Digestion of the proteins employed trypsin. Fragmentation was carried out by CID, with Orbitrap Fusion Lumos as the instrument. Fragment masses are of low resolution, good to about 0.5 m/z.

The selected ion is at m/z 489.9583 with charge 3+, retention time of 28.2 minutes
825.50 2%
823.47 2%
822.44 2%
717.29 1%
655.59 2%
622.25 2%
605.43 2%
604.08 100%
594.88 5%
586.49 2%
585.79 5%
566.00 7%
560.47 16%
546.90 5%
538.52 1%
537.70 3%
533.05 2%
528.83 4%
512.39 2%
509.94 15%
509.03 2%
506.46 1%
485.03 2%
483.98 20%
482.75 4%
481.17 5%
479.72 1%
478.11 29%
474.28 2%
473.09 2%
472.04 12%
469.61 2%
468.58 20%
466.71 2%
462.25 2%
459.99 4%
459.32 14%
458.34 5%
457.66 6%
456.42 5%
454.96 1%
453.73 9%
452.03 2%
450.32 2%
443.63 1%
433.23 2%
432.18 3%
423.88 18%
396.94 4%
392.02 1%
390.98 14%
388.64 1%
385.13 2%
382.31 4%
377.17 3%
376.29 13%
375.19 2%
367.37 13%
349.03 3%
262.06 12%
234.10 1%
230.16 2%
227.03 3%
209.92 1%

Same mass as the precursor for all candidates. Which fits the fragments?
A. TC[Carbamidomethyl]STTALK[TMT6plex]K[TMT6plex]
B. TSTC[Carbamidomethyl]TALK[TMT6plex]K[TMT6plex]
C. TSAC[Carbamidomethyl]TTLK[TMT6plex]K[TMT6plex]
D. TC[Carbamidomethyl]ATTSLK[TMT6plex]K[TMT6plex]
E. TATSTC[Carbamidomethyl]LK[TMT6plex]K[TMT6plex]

It's A: TC[Carbamidomethyl]STTALK[TMT6plex]K[TMT6plex]. Per candidate, the matched b and y ions number 12 for A, 8 for B, 6 for C, 7 for D and 6 for E.

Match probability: 0.99
Identified fragments:
m/z 604.08: y7++
m/z 483.98: parent-H2O+++
m/z 423.88: y3++
m/z 560.47: y6++
m/z 509.94: y5++
m/z 459.32: y4++
m/z 376.29: y1
m/z 367.37: y2++
m/z 262.06: b2
m/z 546.90: b8++
m/z 377.17: y1 iso1
m/z 349.03: b3
m/z 432.18: b4-H2O